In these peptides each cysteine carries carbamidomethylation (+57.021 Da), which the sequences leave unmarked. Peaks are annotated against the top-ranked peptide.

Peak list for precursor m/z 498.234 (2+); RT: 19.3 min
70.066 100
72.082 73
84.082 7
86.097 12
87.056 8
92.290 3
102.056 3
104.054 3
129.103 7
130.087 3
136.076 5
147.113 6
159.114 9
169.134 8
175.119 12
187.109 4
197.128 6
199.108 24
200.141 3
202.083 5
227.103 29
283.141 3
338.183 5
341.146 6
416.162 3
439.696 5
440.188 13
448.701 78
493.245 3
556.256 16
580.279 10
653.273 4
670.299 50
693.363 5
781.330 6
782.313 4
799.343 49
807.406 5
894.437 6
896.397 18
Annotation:
175.119,y1+ +R
338.183,y2+ +Y
556.256,y4+ +SM
670.299,y5+ +N
799.343,y6+ +E
896.397,y7+ +P
448.701,y7++
197.128,b2+ +VP
653.273,y5-NH3+
781.330,y6-H2O+
782.313,y6-NH3+
439.696,y7-H2O++
440.188,y7-NH3++
169.134,a2+
199.108,internal-PE-CO
202.083,internal-NS
227.103,internal-PE
341.146,internal-PEN
70.066,imm. P
72.082,imm. V
87.056,imm. N
102.056,imm. E
104.054,imm. M
136.076,imm. Y
Proposed peptide: VPENSMYR
Estimated confidence: almost certain
Calculated mass: 994.4542 Da
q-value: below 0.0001
From protein: NADH-ubiquinone oxidoreductase 29.9 kDa subunit (FUG_LOCUS511940, A0A2H3H8F2)
Precursor neutral mass: 994.453 Da

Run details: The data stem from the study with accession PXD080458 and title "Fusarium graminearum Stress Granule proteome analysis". The sample was obtained from Fusarium graminearum. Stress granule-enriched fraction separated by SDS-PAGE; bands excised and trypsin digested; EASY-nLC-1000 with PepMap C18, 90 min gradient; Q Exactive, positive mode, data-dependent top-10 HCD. The sample: extract: stress granule-enriched fraction. Protein digestion was performed with trypsin. Measurements were performed with Q Exactive as the instrument.